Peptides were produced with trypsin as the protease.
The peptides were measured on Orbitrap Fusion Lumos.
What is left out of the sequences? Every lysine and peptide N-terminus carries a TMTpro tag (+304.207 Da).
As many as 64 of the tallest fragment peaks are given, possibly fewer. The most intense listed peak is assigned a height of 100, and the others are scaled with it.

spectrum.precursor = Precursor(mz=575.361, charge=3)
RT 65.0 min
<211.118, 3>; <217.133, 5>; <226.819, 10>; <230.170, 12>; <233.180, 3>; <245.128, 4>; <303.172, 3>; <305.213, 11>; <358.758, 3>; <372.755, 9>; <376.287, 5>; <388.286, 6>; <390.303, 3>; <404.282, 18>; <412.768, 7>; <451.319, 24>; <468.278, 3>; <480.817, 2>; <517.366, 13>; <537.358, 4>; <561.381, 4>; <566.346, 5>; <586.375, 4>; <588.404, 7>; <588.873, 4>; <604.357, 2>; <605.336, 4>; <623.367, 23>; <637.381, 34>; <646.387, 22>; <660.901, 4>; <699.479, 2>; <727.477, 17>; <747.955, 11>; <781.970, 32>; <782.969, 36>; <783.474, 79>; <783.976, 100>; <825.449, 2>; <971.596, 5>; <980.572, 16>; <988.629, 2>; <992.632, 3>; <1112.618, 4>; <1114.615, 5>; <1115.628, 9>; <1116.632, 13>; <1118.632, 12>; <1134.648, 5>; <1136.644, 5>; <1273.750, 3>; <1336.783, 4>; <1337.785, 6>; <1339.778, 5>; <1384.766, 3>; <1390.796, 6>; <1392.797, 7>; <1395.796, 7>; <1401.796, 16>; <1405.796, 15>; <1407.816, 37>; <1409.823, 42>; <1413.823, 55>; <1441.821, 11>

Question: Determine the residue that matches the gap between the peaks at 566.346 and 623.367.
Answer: The gap amounts to 57.021; the matching residue is glycine (G) at residue mass 57.021.

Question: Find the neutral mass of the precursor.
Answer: 1723.061 Da = 3 × (m/z − 1.00728).

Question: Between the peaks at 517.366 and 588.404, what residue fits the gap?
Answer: Subtraction gives 71.038, which matches the residue mass of alanine (A) (71.037).

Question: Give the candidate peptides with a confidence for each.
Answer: VIARPFIGDK
Reliability: secure, 99%
Also possible: none close

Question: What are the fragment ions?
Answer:
ion	m/z
b9 2+	637.381
y1	451.319
y3	623.367
b1	404.282
b4-NH3	727.477
y6	980.572
b2	517.366
intact tag	305.213
b4 2+	372.755
b5-NH3 2+	412.768
b3	588.404
a1	376.287
y2	566.346
b6-NH3	971.596
y9 2+	660.901
b9	1273.750
y8 2+	604.357
b6	988.629

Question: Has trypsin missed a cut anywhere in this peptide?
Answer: No missed cleavages.